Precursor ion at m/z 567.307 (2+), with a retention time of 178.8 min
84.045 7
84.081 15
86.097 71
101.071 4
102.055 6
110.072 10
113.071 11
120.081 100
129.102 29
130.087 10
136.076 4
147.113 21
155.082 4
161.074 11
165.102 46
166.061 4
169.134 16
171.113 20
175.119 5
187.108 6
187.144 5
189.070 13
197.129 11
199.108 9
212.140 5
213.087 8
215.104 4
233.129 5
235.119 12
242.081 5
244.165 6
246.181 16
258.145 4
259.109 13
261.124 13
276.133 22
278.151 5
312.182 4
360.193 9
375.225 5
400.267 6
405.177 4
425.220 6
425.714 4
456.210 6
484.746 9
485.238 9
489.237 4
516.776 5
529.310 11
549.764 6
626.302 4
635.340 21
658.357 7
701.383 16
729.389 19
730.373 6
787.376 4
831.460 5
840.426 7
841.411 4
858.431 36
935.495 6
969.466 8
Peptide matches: {"TPPHPSVGDVK": 0.99}
Modified residues: none
Monoisotopic mass: 1132.5877 Da
Matched intensity: 22%
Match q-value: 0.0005
Protein match: RAVE complex protein Rav1 C-terminal domain-containing protein (DMXL2, A0ABI7ZRS9)
Residues: 2240-2250
Species: Felis catus
Measured neutral mass: 1132.599 Da
Residues the ladder does not order: P3-H4, P5-D9
Marked peaks:
84.081	immonium K-17
110.072	immonium H
129.102	y1-18
130.087	y1-17
147.113	y1
171.113	a2
199.108	b2
246.181	y2
278.151	b3-18
485.238	b10-18^2+
516.776	y10^2+
701.383	y7
935.495	y9

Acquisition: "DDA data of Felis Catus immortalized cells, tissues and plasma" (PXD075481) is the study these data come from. The analysed material came from Felis catus. The sample: material: brain tissue; health: healthy. Cleaved with trypsin. Fragmentation was carried out by HCD, with Q Exactive HF as the instrument.